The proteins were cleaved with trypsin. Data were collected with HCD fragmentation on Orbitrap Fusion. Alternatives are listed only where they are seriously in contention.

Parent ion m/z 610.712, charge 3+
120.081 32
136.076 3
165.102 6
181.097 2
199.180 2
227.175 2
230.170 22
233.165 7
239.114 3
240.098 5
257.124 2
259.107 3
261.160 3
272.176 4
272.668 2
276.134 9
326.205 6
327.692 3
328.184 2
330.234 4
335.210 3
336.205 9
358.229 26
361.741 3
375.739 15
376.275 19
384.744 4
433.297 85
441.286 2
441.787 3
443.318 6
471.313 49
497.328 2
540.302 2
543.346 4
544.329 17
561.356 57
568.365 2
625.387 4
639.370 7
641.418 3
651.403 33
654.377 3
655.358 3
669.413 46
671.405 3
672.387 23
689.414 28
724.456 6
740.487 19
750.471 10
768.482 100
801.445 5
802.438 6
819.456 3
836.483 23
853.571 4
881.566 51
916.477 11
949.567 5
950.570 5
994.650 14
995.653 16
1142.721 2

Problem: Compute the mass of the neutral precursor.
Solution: Neutral mass = 3 × (m/z − 1.00728) = 1829.114 Da.

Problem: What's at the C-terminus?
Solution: That is lysine (K).

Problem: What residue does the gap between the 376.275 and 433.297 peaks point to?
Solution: They sit 57.022 apart, and that matches glycine (G) (residue mass 57.021).

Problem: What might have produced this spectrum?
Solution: (tmt)-QLPTVILFQQGK(tmt)
Chance of being right: 99%
Not ruled out: none close

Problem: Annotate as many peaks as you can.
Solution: b(5) = 768.48, y(2) = 433.30, y(3) = 561.36, b(6) = 881.57, b(2) = 471.31, b(4) = 669.41, b(4)-18 = 651.40, immonium F = 120.08, y(4) = 689.41, b(1) = 358.23, y(5) = 836.48, y(4)-17 = 672.39, tag ion = 230.17, y(1) = 376.28, a(5) = 740.49, y(3)-17 = 544.33, b(7) isotope = 995.65, b(7) = 994.65, b(5)-18 = 750.47, int FQ = 276.13, int LF-28 = 233.17, a(2) = 443.32, y(6) isotope = 950.57, y(6) = 949.57, y(3)-18 = 543.35, a(1) = 330.23, a(6) = 853.57, a(4) = 641.42, int LF = 261.16, y(10)-18^2 = 671.41, y(5)-17 = 819.46, int QQ = 257.12, b(3) = 568.37, int IL-28 = 199.18, y(3)-17^2 = 272.67, int IL = 227.18

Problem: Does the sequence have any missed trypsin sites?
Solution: No, none.

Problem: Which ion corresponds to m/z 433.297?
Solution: The peak at m/z 433.297 is the ion y(2), which here means the last 2 residues (GK), charge 1+.

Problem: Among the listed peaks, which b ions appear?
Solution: b1, b2, b3, b4, b5, b6 and b7.

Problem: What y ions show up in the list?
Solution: y1, y2, y3, y4, y5 and y6.